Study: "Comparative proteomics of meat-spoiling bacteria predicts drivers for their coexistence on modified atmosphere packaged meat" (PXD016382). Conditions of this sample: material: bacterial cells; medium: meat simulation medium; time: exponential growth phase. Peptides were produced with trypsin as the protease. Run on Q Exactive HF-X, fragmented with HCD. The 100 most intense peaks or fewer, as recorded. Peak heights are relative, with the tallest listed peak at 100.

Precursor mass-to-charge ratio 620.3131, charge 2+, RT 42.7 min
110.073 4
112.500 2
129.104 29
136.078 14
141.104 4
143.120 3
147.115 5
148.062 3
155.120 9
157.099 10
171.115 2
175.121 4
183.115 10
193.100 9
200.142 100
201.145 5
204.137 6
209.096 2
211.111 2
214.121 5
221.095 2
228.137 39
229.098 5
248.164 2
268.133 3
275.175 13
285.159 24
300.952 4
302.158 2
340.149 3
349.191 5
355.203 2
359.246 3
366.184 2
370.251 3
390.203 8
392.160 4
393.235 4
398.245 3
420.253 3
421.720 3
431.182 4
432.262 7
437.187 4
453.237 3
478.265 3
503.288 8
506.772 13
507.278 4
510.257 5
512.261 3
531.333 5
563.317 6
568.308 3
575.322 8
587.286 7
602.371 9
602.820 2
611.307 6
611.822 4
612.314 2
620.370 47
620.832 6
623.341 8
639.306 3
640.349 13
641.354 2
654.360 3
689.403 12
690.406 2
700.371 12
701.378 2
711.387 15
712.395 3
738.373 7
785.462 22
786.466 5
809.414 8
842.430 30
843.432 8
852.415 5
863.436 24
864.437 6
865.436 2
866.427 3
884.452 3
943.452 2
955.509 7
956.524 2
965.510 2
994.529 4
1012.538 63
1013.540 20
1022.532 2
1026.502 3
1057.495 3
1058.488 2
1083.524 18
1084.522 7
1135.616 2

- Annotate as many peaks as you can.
  y1 +E (148.062), y4 +PDA (431.182), y5 +R (587.286), y6 +L (700.371), y7 +Y (863.436), y8 +Y (1026.502), y9 +G (1083.524), b2 +GV (157.099), b3 +G (214.121), a2 (129.104), prec-H2O 2+ (611.307), immonium Y (136.078), y6 13C (701.378), y7 13C (864.437), y7 13C2 (865.436), y9 13C (1084.522)

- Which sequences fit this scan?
  GVGYYLRPDAE
Match confidence: 99%
Apparently also in the isolation window: NIGIMAHIDAGK [z=2] - y1 (147.115), y2 (204.137), b2 (228.137), y3 (275.175), b3 (285.159), y4 (390.203), b4 (398.245), y5 (503.288), y6 (640.349), y7 (711.387), y8 (842.430), y9 (955.509), y10 (1012.538)